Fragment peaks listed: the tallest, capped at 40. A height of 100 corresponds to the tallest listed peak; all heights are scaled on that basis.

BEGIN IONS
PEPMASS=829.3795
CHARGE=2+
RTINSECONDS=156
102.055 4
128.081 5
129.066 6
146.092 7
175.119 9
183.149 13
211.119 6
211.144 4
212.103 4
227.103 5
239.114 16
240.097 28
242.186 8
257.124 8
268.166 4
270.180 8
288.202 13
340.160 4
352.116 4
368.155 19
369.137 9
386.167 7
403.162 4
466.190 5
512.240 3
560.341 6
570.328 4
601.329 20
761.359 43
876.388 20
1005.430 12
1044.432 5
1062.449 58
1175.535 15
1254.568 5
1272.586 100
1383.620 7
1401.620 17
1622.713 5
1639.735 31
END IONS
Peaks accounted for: 175.12 y1, 288.20 y2, 601.33 y5, 761.36 y6, 876.39 y7, 1005.43 y8, 1062.45 y9, 1175.54 y10, 1272.59 y11, 1401.62 y12, 257.12 b2, 386.17 b3, 1044.43 y9-H2O, 1254.57 y11-H2O, 1383.62 y12-H2O, 239.11 b2-H2O, 240.10 b2-NH3, 368.16 b3-H2O, 369.14 b3-NH3, 466.19 b4-NH3, 183.15 int(PL-CO), 211.14 int(PL), 227.10 int(EP), 268.17 int(PLG), 102.06 immonium E
Peptide: QQEPLGEDC[Carbamidomethyl]PSELR
ID confidence: 99%
Competing matches: none close
Modified residues: carbamidomethylation on C9
Monoisotopic mass: 1656.7413 Da
Explained intensity: 81%
Bonds covered: 10 of 13
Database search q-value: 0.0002
Neutral mass: 1656.744 Da
Residues whose order the peaks leave open: P10-E12

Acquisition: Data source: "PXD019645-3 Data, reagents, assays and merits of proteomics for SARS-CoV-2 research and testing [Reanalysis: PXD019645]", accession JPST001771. Conditions of this sample: material: cells. The protease used was trypsin. Acquisition was done on Orbitrap Fusion Lumos.